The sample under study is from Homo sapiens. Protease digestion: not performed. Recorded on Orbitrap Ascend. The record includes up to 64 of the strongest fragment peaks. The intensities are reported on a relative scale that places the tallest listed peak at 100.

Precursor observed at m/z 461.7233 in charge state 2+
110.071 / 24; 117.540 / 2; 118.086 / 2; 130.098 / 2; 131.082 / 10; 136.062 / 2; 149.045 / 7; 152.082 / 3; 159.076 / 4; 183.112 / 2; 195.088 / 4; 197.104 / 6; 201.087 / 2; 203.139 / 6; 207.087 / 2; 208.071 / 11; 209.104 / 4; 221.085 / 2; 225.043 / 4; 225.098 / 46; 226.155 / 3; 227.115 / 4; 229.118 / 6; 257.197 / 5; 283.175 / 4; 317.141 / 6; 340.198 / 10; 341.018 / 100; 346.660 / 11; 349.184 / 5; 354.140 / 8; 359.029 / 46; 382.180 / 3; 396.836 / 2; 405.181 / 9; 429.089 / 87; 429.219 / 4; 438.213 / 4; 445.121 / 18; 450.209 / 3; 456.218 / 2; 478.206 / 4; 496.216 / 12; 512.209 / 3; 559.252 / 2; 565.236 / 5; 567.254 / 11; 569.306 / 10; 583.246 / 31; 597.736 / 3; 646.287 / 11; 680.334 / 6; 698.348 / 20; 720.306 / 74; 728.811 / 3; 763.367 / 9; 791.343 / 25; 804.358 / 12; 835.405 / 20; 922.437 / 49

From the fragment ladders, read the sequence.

A neutral mass of 921.432 Da follows from the precursor at m/z 461.7233 with charge 2+.

y ladder from the C-terminus, baseline water + proton = 19.018:
y2 203.139: +184.121 = tentatively A + L/I, order unknown
y3 340.198: +137.059 = H
y ion 569.306: +229.108 = tentatively Q + T, order unknown
y ion 698.348: +129.042 = E
y ion 835.405: +137.057 = H
From the final y ion to the whole peptide (MH+): 87.03 = S

We read the b series from the N-terminus, starting from a proton (1.007):
b2 225.098: +224.091 = tentatively H + S, order unknown
b3 354.140: +129.042 = E
b5 512.209: +158.069 = tentatively A + S, or G + T, order unknown
b6 583.246: +71.037 = A
b7 720.306: +137.060 = H
b8 791.343: +71.037 = A
Gap between the last b ion and the whole peptide (MH+, less water): 113.09 = L/I

The steps fix SHE{158.069}AHAL, where a mass stands for residues that they leave open. L is written for L/I.

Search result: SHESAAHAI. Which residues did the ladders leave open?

158.069 Da is SA, whose residues add up to 158.069.
Calculated mass 921.430 Da; observed 921.432 Da.

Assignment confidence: 99%
Annotation: y2 at 203.14, y3 at 340.20, y6 at 569.31, y7 at 698.35, y8 at 835.41, b2 at 225.10, b3 at 354.14, b5 at 512.21, b6 at 583.25, b7 at 720.31, b8 at 791.34, y7-H2O at 680.33, b2-H2O at 207.09, b6-H2O at 565.24, a2 at 197.10, precursor at 922.44, immonium H at 110.07